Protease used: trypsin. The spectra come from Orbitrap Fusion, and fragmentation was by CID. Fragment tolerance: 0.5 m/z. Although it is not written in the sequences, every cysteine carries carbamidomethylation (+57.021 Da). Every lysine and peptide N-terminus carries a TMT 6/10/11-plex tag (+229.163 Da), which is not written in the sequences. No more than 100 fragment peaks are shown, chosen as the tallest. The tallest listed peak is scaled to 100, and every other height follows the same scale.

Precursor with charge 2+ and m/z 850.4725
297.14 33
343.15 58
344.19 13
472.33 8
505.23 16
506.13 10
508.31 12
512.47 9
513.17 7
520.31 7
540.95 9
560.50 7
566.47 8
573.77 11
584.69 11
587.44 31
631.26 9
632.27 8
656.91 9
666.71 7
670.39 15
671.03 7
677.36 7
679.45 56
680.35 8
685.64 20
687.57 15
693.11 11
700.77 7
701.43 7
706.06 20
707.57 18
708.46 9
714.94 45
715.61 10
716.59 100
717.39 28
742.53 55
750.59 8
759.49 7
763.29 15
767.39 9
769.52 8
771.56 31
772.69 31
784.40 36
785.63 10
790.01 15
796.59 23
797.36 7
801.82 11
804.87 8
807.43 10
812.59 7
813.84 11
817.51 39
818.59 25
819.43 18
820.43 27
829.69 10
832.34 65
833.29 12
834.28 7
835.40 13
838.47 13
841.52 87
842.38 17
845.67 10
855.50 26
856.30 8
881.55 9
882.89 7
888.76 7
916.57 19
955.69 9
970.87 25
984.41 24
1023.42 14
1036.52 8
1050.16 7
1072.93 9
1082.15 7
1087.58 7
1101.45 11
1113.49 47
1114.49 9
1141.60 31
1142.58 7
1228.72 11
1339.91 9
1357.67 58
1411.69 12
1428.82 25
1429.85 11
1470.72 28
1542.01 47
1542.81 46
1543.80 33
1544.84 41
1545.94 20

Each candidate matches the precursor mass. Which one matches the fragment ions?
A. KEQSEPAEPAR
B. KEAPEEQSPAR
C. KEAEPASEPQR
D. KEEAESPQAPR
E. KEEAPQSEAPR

E, namely KEEAPQSEAPR.

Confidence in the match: 0.99
Marked peaks: 343.15 is y3, 472.33 is y4, 587.44 is b1, 670.39 is y6-NH3 or b8-H2O++, 679.45 is b8++, 687.57 is y6, 714.94 is b9++, 716.59 is b2, 767.39 is y7-NH3, 784.40 is y7, 817.51 is a3, 838.47 is y8-NH3, 841.52 is prec-H2O++, 845.67 is b3, 855.50 is y8, 916.57 is b4, 984.41 is y9, 1113.49 is y10, 1114.49 is y10 isotope, 1141.60 is b6, 1142.58 is b6 isotope, 1228.72 is b7, 1357.67 is b8, 1411.69 is b9-NH3, 1428.82 is b9, 1429.85 is b9 isotope